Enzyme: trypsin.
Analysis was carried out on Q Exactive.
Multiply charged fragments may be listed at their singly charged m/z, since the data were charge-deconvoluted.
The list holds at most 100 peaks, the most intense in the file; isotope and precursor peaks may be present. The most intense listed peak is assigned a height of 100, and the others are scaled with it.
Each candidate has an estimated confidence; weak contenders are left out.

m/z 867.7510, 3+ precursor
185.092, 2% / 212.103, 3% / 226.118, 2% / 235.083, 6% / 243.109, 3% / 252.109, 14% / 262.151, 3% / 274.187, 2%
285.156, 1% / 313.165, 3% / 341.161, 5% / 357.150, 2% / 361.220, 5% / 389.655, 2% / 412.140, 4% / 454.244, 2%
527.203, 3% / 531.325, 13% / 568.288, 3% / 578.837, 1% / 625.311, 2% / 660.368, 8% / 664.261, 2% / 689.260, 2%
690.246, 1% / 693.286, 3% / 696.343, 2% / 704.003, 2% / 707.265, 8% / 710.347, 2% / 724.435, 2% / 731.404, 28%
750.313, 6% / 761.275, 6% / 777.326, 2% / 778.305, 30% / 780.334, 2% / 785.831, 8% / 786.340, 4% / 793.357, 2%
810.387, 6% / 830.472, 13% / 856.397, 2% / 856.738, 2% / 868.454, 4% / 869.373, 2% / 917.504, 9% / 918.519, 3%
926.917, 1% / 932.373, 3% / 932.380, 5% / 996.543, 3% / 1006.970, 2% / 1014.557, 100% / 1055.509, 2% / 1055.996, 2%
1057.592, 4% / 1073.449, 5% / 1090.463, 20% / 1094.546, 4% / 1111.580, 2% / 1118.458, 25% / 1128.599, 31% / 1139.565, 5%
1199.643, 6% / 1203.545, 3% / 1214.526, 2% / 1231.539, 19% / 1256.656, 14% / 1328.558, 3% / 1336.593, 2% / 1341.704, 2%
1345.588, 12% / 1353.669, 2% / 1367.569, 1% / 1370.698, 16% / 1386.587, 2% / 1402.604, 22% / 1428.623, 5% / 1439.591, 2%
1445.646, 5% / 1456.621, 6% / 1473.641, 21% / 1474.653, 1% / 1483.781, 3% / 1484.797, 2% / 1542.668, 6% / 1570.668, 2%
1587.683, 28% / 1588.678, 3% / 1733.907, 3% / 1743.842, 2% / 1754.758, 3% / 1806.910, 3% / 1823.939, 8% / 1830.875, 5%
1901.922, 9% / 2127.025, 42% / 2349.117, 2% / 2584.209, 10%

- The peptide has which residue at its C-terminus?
  R = arginine.

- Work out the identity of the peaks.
  262.151: y2 +SR; 361.220: y3 +V; 531.325: y5 +GI; 660.368: y6 +E; 731.404: y7 +A; 830.472: y8 +V; 917.504: y9 +S; 1014.557: y10 +P; 1128.599: y11 +N; 1199.643: y12 +A; 1256.656: y13 +G; 1370.698: y14 +N; 1483.781: y15 +L; 1823.939: y18 +PGW; 252.109: b2 +NH; 412.140: b3 +C[Carbamidomethyl]; 235.083: b4^2 +G; 707.265: b6 +TH; 778.305: b7 +A; 389.655: b7^2; 932.380: b9 +PG; 1118.458: b10 +W; 1231.539: b11 +L; 1345.588: b12 +N; 1402.604: b13 +G; 1473.641: b14 +A; 1587.683: b15 +N; 996.543: y10-H2O; 1111.580: y11-NH3; 1353.669: y14-NH3; 1806.910: y18-NH3; 689.260: b6-H2O; 690.246: b6-NH3; 761.275: b7-NH3; 1328.558: b12-NH3; 693.286: b13-NH3^2; 1456.621: b14-NH3; 1570.668: b15-NH3; 785.831: b15-NH3^2; 1754.758: b17-NH3; 926.917: b18-H2O^2; 750.313: a7; 1090.463: a10; 1203.545: a11; 1445.646: a14; 185.092: PS internal; 212.103: NP internal; 226.118: APG internal; 243.109: NGA internal; 285.156: LNG internal; 341.161: PGW internal; 357.150: NGAN internal; 454.244: PGWL internal; 568.288: PGWLN internal; 625.311: PGWLNG internal; 1474.653: b14 M+1; 1484.797: y15 M+1; 1588.678: b15 M+1

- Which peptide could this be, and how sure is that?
  NHC[Carbamidomethyl]GTHAPGWLNGANPSVAEGIVSR
Chance of being right: 99%
Runners-up: none

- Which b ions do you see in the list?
  b2, b3, b4, b6, b7, b9, b10, b11, b12, b13, b14 and b15.

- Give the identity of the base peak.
  The identity of the m/z 1014.557 peak is y10: the last 10 residues (PSVAEGIVSR), charge 1+.

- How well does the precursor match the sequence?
  Taking 867.7507 as the calculated m/z, the error equals +0.4 ppm.

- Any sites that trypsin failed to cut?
  Zero missed sites.